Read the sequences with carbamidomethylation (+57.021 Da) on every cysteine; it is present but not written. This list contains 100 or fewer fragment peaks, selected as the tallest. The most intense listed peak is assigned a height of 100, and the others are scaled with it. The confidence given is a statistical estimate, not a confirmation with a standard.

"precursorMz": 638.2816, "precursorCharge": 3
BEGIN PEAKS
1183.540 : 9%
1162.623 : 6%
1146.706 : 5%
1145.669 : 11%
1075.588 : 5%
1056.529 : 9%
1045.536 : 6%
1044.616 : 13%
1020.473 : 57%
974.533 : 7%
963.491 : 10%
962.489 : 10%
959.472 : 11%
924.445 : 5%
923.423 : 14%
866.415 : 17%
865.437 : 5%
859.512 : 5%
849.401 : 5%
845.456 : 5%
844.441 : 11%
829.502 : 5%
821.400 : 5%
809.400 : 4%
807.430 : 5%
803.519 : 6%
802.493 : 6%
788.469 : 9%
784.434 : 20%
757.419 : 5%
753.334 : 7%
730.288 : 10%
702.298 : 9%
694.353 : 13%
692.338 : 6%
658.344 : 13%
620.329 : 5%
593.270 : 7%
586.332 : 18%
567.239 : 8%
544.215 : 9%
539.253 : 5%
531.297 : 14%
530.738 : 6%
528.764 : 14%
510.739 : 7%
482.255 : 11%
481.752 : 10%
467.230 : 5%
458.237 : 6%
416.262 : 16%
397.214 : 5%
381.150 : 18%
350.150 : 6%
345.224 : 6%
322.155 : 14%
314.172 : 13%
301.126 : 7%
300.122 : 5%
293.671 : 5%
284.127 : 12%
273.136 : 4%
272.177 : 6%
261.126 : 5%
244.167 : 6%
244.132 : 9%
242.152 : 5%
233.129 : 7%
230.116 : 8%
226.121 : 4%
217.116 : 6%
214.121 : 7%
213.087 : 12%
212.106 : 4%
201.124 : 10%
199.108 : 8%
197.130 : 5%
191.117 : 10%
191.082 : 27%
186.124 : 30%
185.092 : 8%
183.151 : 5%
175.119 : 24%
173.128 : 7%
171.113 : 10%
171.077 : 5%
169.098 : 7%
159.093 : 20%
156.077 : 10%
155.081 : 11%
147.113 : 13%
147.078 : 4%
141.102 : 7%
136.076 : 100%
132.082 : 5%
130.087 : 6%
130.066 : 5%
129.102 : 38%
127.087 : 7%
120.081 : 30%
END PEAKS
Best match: YWDQHYPGGDYDAVAR (confidence 99%)
Calculated mass: 1911.8176 Da | Precursor error: +2.8 ppm | Bond coverage: 8 of 15 | Measured neutral mass: 1911.823 Da | Order taken from the database: Y1-W2, D3-H5, G8-D10, Y11-D12, V14-A15
Matched peaks:
136.076 immonium Y
1020.473 y10
175.119 y1
159.093 immonium W
381.150 internal DQH
416.262 y4
923.423 y9
322.155 a2
694.353 y6
730.288 b5
1183.540 y11
702.298 a5
544.215 b9-NH3^2+
510.739 y10^2+
350.150 b2
345.224 y3
242.152 internal AVA

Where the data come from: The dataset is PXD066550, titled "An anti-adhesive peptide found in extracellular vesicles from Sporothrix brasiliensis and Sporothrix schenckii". Material from Sporothrix sp. was analysed. Extracellular vesicles were isolated from two sporotrichosis agents, Sporothrix brasiliensis and Sporothrix schenckii, grown on solid medium, and their protein cargo was characterised by label-free proteomics to find shared and species-specific components. Three biological replicates per species were run, mostly in technical duplicate. The protein sample was treated with trypsin for digestion. The fragmentation method was HCD, and the measurements were made on Orbitrap Exploris 480.